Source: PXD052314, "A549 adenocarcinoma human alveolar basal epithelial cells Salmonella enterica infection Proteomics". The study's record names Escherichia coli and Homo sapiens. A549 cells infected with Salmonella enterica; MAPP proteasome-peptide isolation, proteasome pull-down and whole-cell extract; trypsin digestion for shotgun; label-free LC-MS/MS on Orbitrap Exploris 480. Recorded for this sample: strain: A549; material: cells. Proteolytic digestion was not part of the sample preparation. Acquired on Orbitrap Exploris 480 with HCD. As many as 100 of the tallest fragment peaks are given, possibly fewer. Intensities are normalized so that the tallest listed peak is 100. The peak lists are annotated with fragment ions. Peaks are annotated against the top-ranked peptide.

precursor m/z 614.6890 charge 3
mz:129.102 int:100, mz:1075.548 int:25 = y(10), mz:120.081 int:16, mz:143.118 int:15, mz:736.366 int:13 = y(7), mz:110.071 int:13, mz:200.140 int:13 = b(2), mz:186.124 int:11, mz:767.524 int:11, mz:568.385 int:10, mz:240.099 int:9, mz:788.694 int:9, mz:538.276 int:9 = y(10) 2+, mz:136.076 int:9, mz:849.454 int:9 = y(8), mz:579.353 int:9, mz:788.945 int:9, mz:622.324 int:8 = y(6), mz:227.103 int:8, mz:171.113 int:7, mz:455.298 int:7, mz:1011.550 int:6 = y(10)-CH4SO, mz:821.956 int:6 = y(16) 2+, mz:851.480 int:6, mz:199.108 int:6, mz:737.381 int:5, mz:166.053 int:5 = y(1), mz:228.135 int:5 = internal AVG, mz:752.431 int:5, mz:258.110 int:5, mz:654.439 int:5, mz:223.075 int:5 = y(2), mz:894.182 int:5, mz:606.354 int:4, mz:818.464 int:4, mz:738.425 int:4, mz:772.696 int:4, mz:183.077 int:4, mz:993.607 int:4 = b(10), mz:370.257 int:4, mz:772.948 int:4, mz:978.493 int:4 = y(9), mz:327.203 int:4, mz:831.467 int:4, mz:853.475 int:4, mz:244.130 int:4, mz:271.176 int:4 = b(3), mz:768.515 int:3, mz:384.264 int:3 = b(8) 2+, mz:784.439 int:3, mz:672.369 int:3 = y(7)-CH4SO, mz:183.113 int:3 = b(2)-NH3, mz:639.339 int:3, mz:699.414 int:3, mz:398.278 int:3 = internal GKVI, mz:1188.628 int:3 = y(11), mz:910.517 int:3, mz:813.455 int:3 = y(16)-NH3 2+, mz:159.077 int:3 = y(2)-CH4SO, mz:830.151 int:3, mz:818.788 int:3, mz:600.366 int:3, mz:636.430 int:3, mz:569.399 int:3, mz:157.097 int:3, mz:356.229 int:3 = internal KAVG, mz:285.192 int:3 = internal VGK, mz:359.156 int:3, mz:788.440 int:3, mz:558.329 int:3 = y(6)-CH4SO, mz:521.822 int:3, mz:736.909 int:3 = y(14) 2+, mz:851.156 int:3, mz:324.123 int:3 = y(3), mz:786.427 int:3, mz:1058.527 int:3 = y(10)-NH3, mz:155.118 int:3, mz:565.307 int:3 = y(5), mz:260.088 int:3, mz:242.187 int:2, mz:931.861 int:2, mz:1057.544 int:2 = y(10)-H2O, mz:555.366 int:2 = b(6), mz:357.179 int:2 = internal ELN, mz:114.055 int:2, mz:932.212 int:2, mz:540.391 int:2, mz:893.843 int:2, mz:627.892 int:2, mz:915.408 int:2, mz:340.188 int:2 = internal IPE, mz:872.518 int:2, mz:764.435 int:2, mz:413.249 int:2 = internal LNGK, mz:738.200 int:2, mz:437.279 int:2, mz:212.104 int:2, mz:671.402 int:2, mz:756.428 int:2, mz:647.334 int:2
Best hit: AKAVGKVIPELNGKLTGM(ox)
Match probability: 0.50
Alternatives: AKAVGKVLPELNGKLTGM(ox), 0.50
Mass alone cannot separate the I and L versions.